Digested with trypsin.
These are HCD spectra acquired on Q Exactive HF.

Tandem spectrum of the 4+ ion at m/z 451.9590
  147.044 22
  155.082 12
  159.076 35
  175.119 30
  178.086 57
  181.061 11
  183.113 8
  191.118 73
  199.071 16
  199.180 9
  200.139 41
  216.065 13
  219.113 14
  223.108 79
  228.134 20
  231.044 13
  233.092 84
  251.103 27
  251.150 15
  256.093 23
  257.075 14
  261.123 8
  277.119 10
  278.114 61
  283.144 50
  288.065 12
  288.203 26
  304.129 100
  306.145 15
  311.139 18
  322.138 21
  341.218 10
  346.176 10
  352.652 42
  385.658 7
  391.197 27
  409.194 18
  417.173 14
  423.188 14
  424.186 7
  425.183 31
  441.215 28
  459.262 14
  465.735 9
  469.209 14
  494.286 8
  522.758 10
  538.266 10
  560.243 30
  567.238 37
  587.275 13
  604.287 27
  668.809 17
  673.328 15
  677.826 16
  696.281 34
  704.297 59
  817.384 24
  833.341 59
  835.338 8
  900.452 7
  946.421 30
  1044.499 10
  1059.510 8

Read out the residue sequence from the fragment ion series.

The precursor has m/z 451.9590 and charge 4+, which gives a neutral mass of 1803.807 Da.

y-ion ladder, read starting at the C-terminus, from H2O plus a proton (19.018):
y1 175.119: +156.101 = R
y2 288.203: +113.084 = L/I
y3 696.281: +408.078 = C(+305.07)
y4 833.341: +137.060 = H
y5 946.421: +113.080 = L/I
y6 1059.510: +113.089 = L/I
Remainder from the last y ion to MH+: 745.30 = a gap of unknown composition

The b ladder begins at 1.007 (a proton) and is read from the N-terminus:
b2 251.103: +250.096 = a gap, perhaps S + Y
b3 322.138: +71.035 = A
b4 469.209: +147.071 = F

Between the cleavages of b 469.209 and y 1059.510, by the precursor mass: 277.10 = a gap, perhaps N + Y

Reading, N- to C-terminus: <gap 250.096>AF<gap 277.10>LLHC[+305.0682]LR (unresolved stretches are given as masses). Read L as L or I.

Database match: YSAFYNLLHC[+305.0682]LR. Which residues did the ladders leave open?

250.096: YS, 250.095 by calculation
277.10: YN, 277.106 by calculation
The peptide's calculated mass is 1803.807 Da.

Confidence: 90%
Fragment annotation: 175.12: y1 | 223.11: a2 | 233.09: b2-H2O | 251.10: b2 | 288.20: y2 | 304.13: b3-H2O | 306.15: internal SAF | 322.14: b3 | 341.22: internal NLL | 391.20: internal YNL | 417.17: y4 2+ | 425.18: internal FYN | 441.22: a4 | 469.21: b4 | 538.27: internal FYNL | 587.28: y7 2+ | 668.81: y8 2+ | 696.28: y3 | 833.34: y4 | 946.42: y5 | 1059.51: y6